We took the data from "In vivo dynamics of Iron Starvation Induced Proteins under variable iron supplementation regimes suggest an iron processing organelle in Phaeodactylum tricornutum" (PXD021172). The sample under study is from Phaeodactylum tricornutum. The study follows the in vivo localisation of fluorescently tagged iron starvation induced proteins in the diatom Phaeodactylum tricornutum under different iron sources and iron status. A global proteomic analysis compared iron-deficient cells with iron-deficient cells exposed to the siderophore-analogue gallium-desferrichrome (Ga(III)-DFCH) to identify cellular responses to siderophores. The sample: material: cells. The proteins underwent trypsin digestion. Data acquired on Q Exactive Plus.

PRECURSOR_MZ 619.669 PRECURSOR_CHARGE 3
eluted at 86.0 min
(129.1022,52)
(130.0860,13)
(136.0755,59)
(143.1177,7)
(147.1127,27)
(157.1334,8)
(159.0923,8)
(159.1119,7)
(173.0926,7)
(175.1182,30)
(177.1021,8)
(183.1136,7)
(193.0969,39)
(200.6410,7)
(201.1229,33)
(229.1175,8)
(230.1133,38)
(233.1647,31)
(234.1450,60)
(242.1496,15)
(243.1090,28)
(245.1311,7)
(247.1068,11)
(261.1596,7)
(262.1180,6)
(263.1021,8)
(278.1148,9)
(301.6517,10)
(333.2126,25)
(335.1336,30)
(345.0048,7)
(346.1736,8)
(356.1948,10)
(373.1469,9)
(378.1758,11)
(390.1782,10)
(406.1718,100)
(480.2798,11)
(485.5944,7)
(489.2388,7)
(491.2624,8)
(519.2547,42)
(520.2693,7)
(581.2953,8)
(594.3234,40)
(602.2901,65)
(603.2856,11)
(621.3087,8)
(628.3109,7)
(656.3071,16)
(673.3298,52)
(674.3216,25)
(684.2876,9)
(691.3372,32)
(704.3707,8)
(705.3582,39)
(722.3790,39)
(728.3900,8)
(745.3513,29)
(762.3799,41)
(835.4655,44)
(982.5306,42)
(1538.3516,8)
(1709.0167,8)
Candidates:
- [+57.0215]-YGGAITAALFLQNFVSK | leaning
Observed mass: 1855.985 Da
Ion assignments: y1-H2O+ at 129.1022, y1-NH3+ at 130.0860, imm(Y) at 136.0755, y1+ at 147.1127, internal TA at 173.0926, a1+ at 193.0969, internal LF-CO at 233.1647, y2+ at 234.1450, internal LQ at 242.1496, internal QN at 243.1090, internal LF at 261.1596, internal NF at 262.1180, b2+ at 278.1148, y3+ at 333.2126, b3+ at 335.1336, internal LQN at 356.1948, a4+ at 378.1758, internal QNF at 390.1782, b4+ at 406.1718, y4+ at 480.2798, a5+ at 491.2624, b5+ at 519.2547, y5+ at 594.3234, b6-H2O+ at 602.2901, b7-H2O+ at 673.3298, b7+ at 691.3372, y6-H2O+ at 704.3707, y6-NH3+ at 705.3582, y6+ at 722.3790, b8+ at 762.3799, y7+ at 835.4655, y8+ at 982.5306